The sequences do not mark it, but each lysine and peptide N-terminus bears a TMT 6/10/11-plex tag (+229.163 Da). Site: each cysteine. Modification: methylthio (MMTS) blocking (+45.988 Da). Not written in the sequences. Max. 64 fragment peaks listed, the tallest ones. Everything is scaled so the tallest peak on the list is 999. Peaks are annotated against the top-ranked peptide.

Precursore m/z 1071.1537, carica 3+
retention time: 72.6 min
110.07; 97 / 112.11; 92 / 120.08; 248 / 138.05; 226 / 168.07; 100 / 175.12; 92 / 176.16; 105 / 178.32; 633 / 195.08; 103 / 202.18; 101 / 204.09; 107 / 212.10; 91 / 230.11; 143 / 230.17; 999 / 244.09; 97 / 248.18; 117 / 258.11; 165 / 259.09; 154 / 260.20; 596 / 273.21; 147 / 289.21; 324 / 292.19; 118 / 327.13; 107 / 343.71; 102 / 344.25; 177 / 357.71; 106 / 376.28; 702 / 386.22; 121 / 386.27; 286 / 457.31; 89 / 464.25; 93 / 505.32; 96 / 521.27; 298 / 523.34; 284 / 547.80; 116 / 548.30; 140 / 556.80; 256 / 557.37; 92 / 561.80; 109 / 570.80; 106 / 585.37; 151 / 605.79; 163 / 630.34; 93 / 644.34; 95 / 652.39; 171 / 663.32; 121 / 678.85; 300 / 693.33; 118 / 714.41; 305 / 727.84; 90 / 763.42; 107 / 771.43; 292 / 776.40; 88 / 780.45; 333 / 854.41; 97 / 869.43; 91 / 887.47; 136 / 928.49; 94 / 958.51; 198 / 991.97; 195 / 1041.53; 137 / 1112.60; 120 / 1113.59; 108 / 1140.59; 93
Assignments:
y1: 376.28
y2: 523.34
y3: 652.39
y4: 780.45
b1: 386.27
b2: 457.31
b4: 585.37
b5: 714.41
b5++: 357.71
b6: 771.43
b6++: 386.22
b11++: 693.33
y4-NH3: 763.42
b8-H3PO4++: 464.25
b9-H3PO4: 1041.53
b9-H3PO4++: 521.27
b10-H3PO4: 1140.59
b10-H3PO4++: 570.80
b11-H3PO4++: 644.34
b12-H3PO4++: 727.84
a4: 557.37
GAE internal: 258.11
immonium F: 120.08
intact tag: 230.17
ID: RAGAEGSS[Phospho]NVFS[Phospho]M[Oxidation]FDQTQIQEFK - toss-up or RAGAEGS[Phospho]SNVFS[Phospho]M[Oxidation]FDQTQIQEFK - long shot or RAGAEGSS[Phospho]NVFSM[Oxidation]FDQT[Phospho]QIQEFK - long shot
The site of the modification is ambiguous.
Species: Mus musculus; Precursor neutral mass: 3210.439 Da

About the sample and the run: The specimen is from Mus musculus. Recorded for this sample: strain: C57BL/6J; material: quadriceps muscle; extract: TiO2 phosphopeptide enrichment (acetyl-lysine flow-through); sex: male; mixed groups: young, aged, aged + Corylin, pooled reference. Protein cleavage by trypsin. The mass spectrometer used for acquisition was Orbitrap Fusion Lumos.